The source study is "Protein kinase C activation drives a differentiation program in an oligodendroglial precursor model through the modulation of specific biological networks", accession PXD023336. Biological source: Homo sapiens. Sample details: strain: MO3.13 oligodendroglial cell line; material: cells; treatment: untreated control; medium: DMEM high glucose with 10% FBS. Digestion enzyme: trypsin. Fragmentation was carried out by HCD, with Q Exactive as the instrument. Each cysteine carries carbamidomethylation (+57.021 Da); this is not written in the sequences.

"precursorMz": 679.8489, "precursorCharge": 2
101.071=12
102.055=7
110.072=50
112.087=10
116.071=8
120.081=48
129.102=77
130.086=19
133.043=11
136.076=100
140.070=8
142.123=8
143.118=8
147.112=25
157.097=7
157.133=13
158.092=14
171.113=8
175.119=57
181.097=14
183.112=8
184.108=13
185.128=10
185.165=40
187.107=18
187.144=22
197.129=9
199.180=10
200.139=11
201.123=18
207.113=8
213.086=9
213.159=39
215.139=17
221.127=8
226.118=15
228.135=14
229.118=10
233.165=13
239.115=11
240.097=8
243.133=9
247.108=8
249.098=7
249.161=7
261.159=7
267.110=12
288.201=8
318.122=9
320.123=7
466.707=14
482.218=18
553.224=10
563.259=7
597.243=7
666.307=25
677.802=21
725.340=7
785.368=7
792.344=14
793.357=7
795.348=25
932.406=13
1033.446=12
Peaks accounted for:
102.055	Imm-E
110.072	Imm-H
112.087	Imm-R-NH3
133.043	Imm-C(cam)
158.092	y1-NH3
175.119	y1
185.165	a2
213.159	b2
466.707	y7++
553.224	y4
666.307	y5
795.348	y6
932.406	y7
1033.446	y8
Hits:
#1 VLLTHEIMCSR, 99%
PTMs: only the fixed ones
Theoretical neutral mass: 1357.6846 Da
Precursor mass error: -1.0 ppm
Bond coverage: 7 of 10
Neutral mass: 1357.683 Da
Stretches of unproven order: V1-L2, M8-S10